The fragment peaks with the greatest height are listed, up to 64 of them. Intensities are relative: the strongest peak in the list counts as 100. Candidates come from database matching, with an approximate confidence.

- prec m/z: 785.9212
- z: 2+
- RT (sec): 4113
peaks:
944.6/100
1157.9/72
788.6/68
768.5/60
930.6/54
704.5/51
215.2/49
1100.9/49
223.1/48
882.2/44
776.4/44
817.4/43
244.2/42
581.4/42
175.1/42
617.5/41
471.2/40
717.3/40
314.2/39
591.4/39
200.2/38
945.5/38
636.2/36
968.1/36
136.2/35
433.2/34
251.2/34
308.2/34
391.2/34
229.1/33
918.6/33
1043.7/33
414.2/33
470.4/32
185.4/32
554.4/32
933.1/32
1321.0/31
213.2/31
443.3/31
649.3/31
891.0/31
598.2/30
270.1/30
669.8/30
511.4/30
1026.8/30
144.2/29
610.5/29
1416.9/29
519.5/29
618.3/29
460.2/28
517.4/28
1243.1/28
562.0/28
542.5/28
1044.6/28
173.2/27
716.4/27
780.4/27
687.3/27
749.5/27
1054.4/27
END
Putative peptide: GENLGGLIITHYQR (prob. 0.99)
Mods: none
Formula: C69H111N21O21
Backbone bonds with an ion: 8 of 13
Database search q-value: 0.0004
Protein: ABC transporter, ATP-binding protein, Ycf16 family (DR_2107, Q9RSL7)
Residues: 195-208
Taxon: Deinococcus radiodurans
Neutral mass: 1569.828 Da
Interpreted peaks:
y1+	175.1
y5+	704.5
y6+	817.4
y7+	930.6
y8+	1043.7
y9+	1100.9
y10+	1157.9
y11++	636.2
b4+	414.2
b5+	471.2
y5-NH3+	687.3
b6-NH3+	511.4
Imm-Y	136.2
y8+ iso1	1044.6

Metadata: The protease used was trypsin. Method used for fragmentation: HCD. Fragment tolerance: 0.5 m/z.